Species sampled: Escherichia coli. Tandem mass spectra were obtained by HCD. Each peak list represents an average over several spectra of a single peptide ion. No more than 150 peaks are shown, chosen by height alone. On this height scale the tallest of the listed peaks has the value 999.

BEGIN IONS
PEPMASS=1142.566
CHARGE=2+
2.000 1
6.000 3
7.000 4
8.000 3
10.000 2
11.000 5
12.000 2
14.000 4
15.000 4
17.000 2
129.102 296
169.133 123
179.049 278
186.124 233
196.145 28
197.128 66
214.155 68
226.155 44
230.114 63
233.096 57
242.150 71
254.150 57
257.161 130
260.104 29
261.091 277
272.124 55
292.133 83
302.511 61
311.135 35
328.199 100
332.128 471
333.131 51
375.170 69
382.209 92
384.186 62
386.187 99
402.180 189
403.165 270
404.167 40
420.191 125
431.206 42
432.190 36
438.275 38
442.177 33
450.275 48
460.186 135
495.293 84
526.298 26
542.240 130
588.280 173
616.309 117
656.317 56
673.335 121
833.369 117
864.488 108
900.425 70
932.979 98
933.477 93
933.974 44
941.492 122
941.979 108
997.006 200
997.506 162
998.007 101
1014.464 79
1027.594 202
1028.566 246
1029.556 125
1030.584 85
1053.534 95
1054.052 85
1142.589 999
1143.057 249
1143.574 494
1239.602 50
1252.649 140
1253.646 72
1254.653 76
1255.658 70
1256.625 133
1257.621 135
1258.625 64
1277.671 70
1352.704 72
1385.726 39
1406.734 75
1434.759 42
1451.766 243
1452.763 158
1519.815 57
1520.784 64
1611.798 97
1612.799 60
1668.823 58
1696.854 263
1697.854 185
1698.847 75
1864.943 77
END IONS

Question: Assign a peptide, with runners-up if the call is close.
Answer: MEAAGKPTNKPNLVC(+57.02)GPVQIC(+57.02)
Confidence: confident
Lower-ranked matches: none found

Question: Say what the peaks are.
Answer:
179.049 y1+
292.133 y2+
420.191 y3+
616.309 y5+
673.335 y6+
833.369 y7+
1256.625 y11+
1696.854 y15+
941.492 y17++
261.091 b2+
332.128 b3+
403.165 b4+
460.186 b5+
588.280 b6+
900.425 b9+
1352.704 b13+
1451.766 b14+
1611.798 b15+
1668.823 b16+
1864.943 b18+
932.979 b18++
997.006 b19++
402.180 y3-H2O+
442.177 b5-H2O+
233.096 a2+
375.170 a4+
432.190 a5+
169.133 internal PV-CO
186.124 internal GK
197.128 internal PV
214.155 internal QI-CO
226.155 internal KP
242.150 internal QI
254.150 internal GPV
257.161 internal AGK
260.104 internal VC(+57.02)
272.124 internal EAA
328.199 internal AAGK
382.209 internal GPVQ
438.275 internal PVQI
333.131 b3+ iso1
404.167 b4+ iso1
933.477 b18++ iso1
933.974 b18++ iso2
941.979 y17++ iso1
997.506 b19++ iso1
998.007 b19++ iso2
1257.621 y11+ iso1
1258.625 y11+ iso2
1452.763 b14+ iso1
1612.799 b15+ iso1
1697.854 y15+ iso1
1698.847 y15+ iso2